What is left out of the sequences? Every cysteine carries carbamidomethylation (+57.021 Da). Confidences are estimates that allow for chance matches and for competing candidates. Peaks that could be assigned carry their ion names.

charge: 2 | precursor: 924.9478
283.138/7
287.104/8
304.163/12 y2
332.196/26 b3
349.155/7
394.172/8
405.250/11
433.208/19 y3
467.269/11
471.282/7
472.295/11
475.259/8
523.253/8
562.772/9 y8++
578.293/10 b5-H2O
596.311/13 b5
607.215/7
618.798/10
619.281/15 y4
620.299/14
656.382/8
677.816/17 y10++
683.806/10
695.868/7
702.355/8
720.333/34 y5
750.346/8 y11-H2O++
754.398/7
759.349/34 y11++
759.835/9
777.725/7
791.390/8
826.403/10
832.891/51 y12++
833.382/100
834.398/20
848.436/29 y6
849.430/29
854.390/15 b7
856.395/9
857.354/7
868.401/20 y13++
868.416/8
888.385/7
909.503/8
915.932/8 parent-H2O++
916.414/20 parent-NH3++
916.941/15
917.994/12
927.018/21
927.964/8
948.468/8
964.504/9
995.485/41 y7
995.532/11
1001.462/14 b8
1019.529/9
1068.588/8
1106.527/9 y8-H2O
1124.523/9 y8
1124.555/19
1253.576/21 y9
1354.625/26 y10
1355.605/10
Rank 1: LAFYTEEFKTWEER
Certainty: 99%
Chemical formula: C87H121N19O26; Calculated monoisotopic mass: 1847.8730 Da; Precursor error: +4.3 ppm; Matched intensity: 47%; Backbone bonds with an ion: 12 of 13

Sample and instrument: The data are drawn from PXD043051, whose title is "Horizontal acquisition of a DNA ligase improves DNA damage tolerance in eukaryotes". The sample was sourced from Adineta vaga. Experimental condition: material: whole animal soluble protein extract. Proteins were proteolysed with trypsin. MS/MS acquired on timsTOF Pro.